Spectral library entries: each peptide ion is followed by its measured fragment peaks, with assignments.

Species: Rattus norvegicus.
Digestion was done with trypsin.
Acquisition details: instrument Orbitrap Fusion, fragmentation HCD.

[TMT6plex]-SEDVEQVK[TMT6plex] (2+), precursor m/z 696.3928
173.149[6]
176.159[6]
186.153[8]
188.159[10]
230.170[100] (whole tag)
230.177[6]
248.180[10]
273.212[11]
287.192[7]
345.197[32]
359.213[6]
376.276[55] (y1)
388.240[9]
404.235[6]
416.235[16]
432.230[10]
475.344[20] (y2)
533.277[18] (a3)
535.308[6]
561.272[70] (b3)
573.309[6]
586.377[7] (y3-NH3)
603.403[17] (y3)
632.346[12] (a4)
660.341[31] (b4)
687.388[9] (p-H2O^2+)
732.446[16] (y4)
761.388[11] (a5)
789.383[46] (b5)
806.409[11]
831.514[13] (y5)
889.447[13] (a6)
917.441[47] (b6)
1016.508[18] (b7)
1034.518[7]
1047.587[10]
1162.614[8]
1219.640[5]
1233.653[20]
1236.661[19]
ID confidence: 99%

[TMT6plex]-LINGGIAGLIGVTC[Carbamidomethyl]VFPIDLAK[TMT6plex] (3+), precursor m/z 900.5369
120.081[4] (Imm-F)
183.149[11]
230.170[24] (whole tag)
232.111[7]
248.180[5]
258.145[4] (int(GVT))
262.085[9] (int(TC[Carbamidomethyl]))
270.145[5]
315.259[4] (a1)
326.171[17] (int(PID))
342.716[5]
343.254[10] (b1)
361.154[6] (int(VTC[Carbamidomethyl]))
376.276[32] (y1)
385.261[4]
399.258[21]
434.777[31]
447.313[27] (y2)
456.339[10] (b2)
463.287[37]
473.240[4] (int(FPID))
519.829[11]
560.398[34] (y3)
570.382[8] (b3)
576.372[4]
627.404[4] (b4)
675.425[31] (y4)
684.425[52] (b5)
769.514[11] (a6)
788.508[9] (y5)
797.509[32] (b6)
868.546[25] (b7)
885.561[61] (y6)
925.568[100] (b8)
1010.657[12] (a9)
1032.630[24] (y7)
1038.652[51] (b9)
1131.698[5] (y8)
1151.736[13] (b10)
1208.757[15] (b11)
ID confidence: 99%

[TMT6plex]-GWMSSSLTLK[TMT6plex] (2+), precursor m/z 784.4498
159.092[9] (Imm-W)
176.160[6]
186.153[6]
188.160[13]
230.170[100] (whole tag)
248.181[30]
259.197[10] (a1)
287.192[46] (b1)
376.276[53] (y1)
445.276[41] (a2)
473.271[44] (b2)
489.360[25] (y2)
576.316[13] (a3)
590.407[24] (y3)
604.311[31] (b3)
663.348[9] (a4)
691.342[22] (b4)
703.490[12] (y4)
750.379[12] (a5)
760.364[6] (b5-H2O)
778.374[17] (b5)
790.522[13] (y5)
837.411[13] (a6)
847.395[10] (b6-H2O)
865.405[36] (b6)
877.553[13] (y6)
950.495[13] (a7)
960.478[8] (b7-H2O)
964.584[18] (y7)
978.489[21] (b7)
1035.511[8]
1061.525[13] (b8-H2O)
1079.535[24] (b8)
1095.624[15] (y8)
1174.606[6] (b9-H2O)
1281.702[6] (y9)
1338.723[7]
1409.761[16]
1410.758[18]
1412.773[11]
ID confidence: 99%

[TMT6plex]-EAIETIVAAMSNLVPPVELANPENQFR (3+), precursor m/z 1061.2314
158.092[9] (y1-NH3)
169.134[22] (int(VP-CO))
175.119[12] (y1)
197.129[13] (int(VP))
230.171[17] (whole tag)
294.181[10] (int(VPP))
326.172[17] (int(PVE))
341.146[10] (int(NPE))
359.214[9] (b1)
378.212[31]
387.217[19]
423.225[28] (int(PPVE))
430.251[20] (b2)
434.754[68]
443.759[47]
493.294[67]
503.786[9]
528.812[36]
536.308[15] (int(PPVEL))
543.336[18] (b3)
564.290[15] (y4)
607.346[24] (int(PPVELA))
672.379[38] (b4)
721.390[11]
729.398[11]
755.416[44] (b5-H2O)
773.426[100] (b5)
790.386[34] (y6)
858.517[11] (a6)
868.500[28] (b6-H2O)
886.511[98] (b6)
904.430[14] (y7)
985.579[40] (b7)
1056.615[40] (b8)
1088.547[12] (y9)
1127.656[11] (b9)
1217.589[12] (y10)
1413.716[9] (y12)
1493.740[16] (y13-NH3)
1510.772[50] (y13)
ID confidence: 99%